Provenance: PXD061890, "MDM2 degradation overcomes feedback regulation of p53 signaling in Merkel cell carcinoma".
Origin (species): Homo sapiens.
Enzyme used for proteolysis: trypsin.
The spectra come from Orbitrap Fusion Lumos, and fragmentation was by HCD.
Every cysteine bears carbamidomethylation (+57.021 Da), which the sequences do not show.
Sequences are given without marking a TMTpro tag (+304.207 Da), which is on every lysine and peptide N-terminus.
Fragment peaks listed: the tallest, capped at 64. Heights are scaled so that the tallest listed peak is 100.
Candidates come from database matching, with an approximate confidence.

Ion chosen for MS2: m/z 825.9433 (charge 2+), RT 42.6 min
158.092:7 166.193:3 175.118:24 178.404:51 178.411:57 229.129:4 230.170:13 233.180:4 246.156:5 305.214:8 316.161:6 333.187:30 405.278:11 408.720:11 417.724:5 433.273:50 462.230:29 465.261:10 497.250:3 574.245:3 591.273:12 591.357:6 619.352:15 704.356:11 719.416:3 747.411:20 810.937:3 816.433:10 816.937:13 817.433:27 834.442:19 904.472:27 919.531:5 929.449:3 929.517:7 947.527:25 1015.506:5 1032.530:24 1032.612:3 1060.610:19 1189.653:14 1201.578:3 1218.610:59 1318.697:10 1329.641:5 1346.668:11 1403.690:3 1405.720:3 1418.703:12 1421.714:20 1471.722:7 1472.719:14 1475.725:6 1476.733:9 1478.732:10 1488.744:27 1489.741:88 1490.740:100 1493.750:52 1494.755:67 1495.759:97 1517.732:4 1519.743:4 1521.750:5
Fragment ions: 175.118 y(1) +R | 246.156 y(2) +A | 333.187 y(3) +S | 462.230 y(4) +E | 591.273 y(5) +E | 704.356 y(6) +I | 817.433 y(7) +L | 904.472 y(8) +S | 1032.530 y(9) +Q | 1218.610 y(10) +W | 433.273 b(1) +Q | 619.352 b(2) +W | 747.411 b(3) +Q | 834.442 b(4) +S | 947.527 b(5) +L | 1060.610 b(6) +I | 1189.653 b(7) +E | 1318.697 b(8) +E | 1405.720 b(9) +S | 158.092 y(1)-NH3 | 229.129 y(2)-NH3 | 316.161 y(3)-NH3 | 574.245 y(5)-NH3 | 1015.506 y(9)-NH3 | 1201.578 y(10)-NH3 | 816.433 b(4)-H2O | 929.517 b(5)-H2O | 405.278 a(1) | 591.357 a(2) | 719.416 a(3) | 919.531 a(5) | 1032.612 a(6) | 816.937 precursor-H2O++ | 305.214 cleaved tag
Best candidate: QWQSLIEESAR (confident, 99%)
Mods: only the fixed ones; Bond coverage: 10 of 10; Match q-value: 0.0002; Protein: Serine/threonine-protein kinase PAK 4 (PAK4, O96013); Position in protein: 38-48; Species: Homo sapiens; Order taken from the database: none